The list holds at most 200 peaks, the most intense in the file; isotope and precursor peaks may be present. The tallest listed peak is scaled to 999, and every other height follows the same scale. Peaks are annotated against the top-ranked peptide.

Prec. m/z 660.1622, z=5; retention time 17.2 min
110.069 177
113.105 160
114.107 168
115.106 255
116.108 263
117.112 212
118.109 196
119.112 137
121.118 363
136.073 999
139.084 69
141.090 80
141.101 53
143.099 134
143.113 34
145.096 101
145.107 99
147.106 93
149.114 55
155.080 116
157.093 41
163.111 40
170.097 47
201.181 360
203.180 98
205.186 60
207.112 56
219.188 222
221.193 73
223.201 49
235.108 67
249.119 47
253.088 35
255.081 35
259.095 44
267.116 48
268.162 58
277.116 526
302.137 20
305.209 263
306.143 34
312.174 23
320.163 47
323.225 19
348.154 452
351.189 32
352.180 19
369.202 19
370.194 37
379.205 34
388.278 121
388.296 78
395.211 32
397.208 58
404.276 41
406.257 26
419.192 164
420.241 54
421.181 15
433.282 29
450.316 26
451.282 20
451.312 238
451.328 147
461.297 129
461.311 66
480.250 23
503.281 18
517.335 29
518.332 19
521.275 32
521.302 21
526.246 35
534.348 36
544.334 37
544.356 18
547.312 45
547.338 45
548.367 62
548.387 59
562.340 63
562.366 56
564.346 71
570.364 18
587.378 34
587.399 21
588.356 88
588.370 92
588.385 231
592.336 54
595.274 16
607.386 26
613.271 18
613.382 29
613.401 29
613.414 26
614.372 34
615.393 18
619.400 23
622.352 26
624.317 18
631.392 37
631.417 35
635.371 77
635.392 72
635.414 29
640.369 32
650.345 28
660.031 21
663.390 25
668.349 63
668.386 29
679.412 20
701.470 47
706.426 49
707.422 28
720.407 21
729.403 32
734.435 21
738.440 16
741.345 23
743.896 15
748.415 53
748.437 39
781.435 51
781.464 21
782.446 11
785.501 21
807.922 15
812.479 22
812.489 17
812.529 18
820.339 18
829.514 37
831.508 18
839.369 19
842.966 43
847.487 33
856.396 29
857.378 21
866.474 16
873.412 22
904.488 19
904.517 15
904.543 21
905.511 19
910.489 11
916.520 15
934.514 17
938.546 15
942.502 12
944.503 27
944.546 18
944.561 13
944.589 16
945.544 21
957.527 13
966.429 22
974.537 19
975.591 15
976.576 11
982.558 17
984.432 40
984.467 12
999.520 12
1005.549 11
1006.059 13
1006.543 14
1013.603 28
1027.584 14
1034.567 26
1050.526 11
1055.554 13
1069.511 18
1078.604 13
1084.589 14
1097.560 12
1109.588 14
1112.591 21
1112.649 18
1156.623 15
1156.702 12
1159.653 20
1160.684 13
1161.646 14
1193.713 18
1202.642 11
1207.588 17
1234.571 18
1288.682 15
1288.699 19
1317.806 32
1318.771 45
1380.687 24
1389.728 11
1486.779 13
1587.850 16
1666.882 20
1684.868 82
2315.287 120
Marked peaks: 136.073: immonium Y, 277.116: b(2), 348.154: b(3), 121.118: reporter, 116.108: reporter, 305.209: cleaved tag, 115.106: reporter, 451.312: y(1), 117.112: reporter, 118.109: reporter, 110.069: immonium H, 114.107: reporter, 419.192: b(4), 113.105: reporter, 119.112: reporter, 2315.287: y(15), 588.370: y(2), 1684.868: y(12), 268.162: internal-PGL, 397.208: internal-PGLE, 701.470: y(3), 249.119: a(2), 320.163: a(3), 829.514: y(4), 526.246: internal-PGLEE, 587.378: internal-K(+304.21)PG, 306.143: internal-YAA, 379.205: internal-QIH, 945.544: y(5) iso1, 1666.882: y(12)-H2O, 570.364: y(2)-H2O, 944.546: y(5), 812.489: y(4)-NH3, 916.520: y(16)^3+, 1288.682: y(8), 1109.588: y(14)^2+, 1055.554: y(6)-NH3
Best match: (+42.01)-AYAAMK(+304.21)PTK(+304.21)PGLEESQDQIHK(+304.21) 0.90
PTMs: acetylation on the N-terminus, an iTRAQ 8-plex tag on K6, an iTRAQ 8-plex tag on K9 and an iTRAQ 8-plex tag on K21 | Chemical formula: C125[13C]21H238N37[15N]3O43S | Calculated monoisotopic mass: 3295.8003 Da | Share of listed intensity explained: 46% | Bond coverage: 13 of 20 | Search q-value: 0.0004

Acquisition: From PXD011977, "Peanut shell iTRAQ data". The sample comes from Arachis hypogaea. Enzyme: trypsin. Instrument = TripleTOF 5600.